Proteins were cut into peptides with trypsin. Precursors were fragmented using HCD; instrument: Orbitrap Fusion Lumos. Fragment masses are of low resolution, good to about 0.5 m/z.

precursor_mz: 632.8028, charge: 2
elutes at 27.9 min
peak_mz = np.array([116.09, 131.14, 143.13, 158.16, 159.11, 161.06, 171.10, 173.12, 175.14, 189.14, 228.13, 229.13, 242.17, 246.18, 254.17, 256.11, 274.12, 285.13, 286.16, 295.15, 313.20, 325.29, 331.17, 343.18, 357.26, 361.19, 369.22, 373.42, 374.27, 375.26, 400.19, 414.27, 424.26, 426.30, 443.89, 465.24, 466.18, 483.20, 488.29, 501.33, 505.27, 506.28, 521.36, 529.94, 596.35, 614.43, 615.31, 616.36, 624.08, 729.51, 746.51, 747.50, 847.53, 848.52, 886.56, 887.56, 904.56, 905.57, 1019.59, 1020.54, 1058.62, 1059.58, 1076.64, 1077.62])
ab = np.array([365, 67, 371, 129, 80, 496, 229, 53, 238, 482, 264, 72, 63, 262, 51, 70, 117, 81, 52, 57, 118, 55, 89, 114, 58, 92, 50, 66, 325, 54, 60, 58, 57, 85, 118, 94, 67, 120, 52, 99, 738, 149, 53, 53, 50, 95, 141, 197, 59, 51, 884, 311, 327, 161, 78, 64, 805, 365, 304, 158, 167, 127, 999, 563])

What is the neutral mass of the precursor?
Taking the proton mass 1.00728 off the m/z and then multiplying by 2 gives 1263.591 Da.

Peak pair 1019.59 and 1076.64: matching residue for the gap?
The observed gap, 57.05, agrees with the residue mass of glycine (G), 57.02.

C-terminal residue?
R, arginine.

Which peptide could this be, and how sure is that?
STGDGTLQMQAR, confident, 99%

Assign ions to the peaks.
y1 175.14; y3 374.27; y4 505.27; y6 746.51; y7 847.53; y7^2+ 424.26; y8 904.56; y9 1019.59; y10 1076.64; b2 189.14; b4 361.19; y1-NH3 158.16; y3-NH3 357.26; y4-NH3 488.29; y5-NH3 616.36; y6-NH3 729.51; y8-H2O 886.56; y8-H2O^2+ 443.89; y10-H2O 1058.62; y10-H2O^2+ 529.94; b2-H2O 171.10; b3-H2O 228.13; b4-H2O 343.18; b5-H2O 400.19; b7-H2O 614.43; a2 161.06; y2 or b3 246.18; b6-H2O or y9-H2O^2+ 501.33; y5-H2O or b7-NH3 615.31; parent-H2O^2+ 624.08; y3 iso1 375.26; y4 iso1 506.28; y6 iso1 747.50; y7 iso1 848.52; y8 iso1 905.57; y9 iso1 1020.54; y10 iso1 1077.62

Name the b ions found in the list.
b2 and b4.

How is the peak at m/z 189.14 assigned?
m/z 189.14 represents b2, namely the first 2 residues (ST), charge 1+.

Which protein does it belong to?
Acetyl-CoA carboxylase, putative (Tb08.10K10.720, Q57YR7), residues 921 to 932.